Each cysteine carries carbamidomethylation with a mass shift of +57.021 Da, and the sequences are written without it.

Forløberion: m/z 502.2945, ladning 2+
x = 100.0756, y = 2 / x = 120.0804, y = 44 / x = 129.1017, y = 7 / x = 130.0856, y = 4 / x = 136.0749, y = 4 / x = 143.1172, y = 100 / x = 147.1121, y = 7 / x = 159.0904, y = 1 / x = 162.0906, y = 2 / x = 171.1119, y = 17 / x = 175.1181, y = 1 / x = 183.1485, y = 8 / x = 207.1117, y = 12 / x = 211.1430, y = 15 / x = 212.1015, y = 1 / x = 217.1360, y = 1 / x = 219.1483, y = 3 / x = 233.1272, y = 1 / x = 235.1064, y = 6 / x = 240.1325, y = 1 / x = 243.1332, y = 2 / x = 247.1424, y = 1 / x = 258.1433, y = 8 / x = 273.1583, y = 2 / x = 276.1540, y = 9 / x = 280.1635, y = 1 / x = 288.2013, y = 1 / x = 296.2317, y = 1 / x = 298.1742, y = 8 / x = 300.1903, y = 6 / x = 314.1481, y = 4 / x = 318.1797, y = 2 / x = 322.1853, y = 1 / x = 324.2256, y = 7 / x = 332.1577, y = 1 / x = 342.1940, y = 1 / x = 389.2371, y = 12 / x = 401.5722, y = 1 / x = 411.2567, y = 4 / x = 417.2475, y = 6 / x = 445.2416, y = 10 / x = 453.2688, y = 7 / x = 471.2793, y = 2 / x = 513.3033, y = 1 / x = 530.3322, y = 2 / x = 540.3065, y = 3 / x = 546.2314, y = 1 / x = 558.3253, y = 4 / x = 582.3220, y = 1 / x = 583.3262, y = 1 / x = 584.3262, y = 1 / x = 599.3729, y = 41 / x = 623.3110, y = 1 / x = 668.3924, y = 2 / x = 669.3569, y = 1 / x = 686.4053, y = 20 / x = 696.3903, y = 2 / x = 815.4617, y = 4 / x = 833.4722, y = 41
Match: AVFSPLIEK (confidence 99%)
PTMs: none; Monoisotopic mass: 1002.5750 Da; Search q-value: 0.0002; Observed mass: 1002.574 Da; Stretches of unproven order: A1-V2, P5-L6
Identified fragments: y1 +K = 147.11; y2 +E = 276.15; y3 +I = 389.24; y5 +PL = 599.37; y5(2+) = 300.19; y6 +S = 686.41; y7 +F = 833.47; b2 +AV = 171.11; b3 +F = 318.18; y1-H2O = 129.10; y1-NH3 = 130.09; y2-H2O = 258.14; y6-H2O = 668.39; y7-H2O = 815.46; a2 = 143.12; internal PL-CO = 183.15; internal FS-CO = 207.11; internal PL = 211.14; internal VF-CO = 219.15; internal FS = 235.11; internal IE = 243.13; internal VF = 247.14; internal SPL-H2O = 280.16; internal SPL = 298.17; internal FSP-H2O = 314.15; internal PLI = 324.23; internal FSP = 332.16; internal SPLI = 411.26; internal FSPL = 445.24; internal PLIE = 453.27; immonium F = 120.08

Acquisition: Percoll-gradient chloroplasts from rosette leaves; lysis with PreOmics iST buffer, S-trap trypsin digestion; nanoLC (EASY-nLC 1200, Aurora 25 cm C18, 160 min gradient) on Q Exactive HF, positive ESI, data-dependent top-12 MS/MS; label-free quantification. Digestion enzyme: trypsin. Run on Q Exactive HF, fragmented with HCD.